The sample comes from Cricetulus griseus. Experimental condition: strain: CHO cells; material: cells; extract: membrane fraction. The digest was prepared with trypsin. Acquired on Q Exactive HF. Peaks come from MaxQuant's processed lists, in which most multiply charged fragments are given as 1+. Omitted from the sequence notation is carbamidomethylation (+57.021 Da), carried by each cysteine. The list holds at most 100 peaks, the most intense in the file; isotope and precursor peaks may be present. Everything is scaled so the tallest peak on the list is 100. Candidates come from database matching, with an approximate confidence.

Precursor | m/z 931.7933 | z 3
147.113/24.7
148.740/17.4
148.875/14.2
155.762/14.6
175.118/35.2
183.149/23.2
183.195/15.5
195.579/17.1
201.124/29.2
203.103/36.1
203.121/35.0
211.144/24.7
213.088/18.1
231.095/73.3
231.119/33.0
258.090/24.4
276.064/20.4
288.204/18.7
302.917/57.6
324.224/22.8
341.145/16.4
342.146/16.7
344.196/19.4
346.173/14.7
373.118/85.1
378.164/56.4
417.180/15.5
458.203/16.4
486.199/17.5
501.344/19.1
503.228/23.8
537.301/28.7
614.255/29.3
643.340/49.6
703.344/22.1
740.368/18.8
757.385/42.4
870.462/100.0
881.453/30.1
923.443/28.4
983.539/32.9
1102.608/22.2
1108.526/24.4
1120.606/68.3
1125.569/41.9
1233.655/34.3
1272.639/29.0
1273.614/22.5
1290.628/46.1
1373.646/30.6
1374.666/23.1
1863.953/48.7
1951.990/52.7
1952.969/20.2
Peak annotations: 175.118 y1 | 288.204 y2 | 643.340 y5 | 757.385 y6 | 870.462 y7 | 983.539 y8 | 1120.606 y9 | 1951.990 y16 | 486.199 b4 | 1102.608 y9-H2O | 201.124 a2 | 458.203 a4 | 341.145 internal NPE | 373.118 internal DPC | 614.255 internal PCDLQ
Rank 1: LDPCDLQPIFDDMLHILNPEELR
Confidence in the match: 90%
Competing matches: nothing close
PTMs: only the fixed ones; Elemental formula: C123H193N31O39S2; Theoretical neutral mass: 2792.3513 Da; Precursor mass error: +2.4 ppm; Backbone bonds with an ion: 9 of 22; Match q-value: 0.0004; Observed mass: 2792.358 Da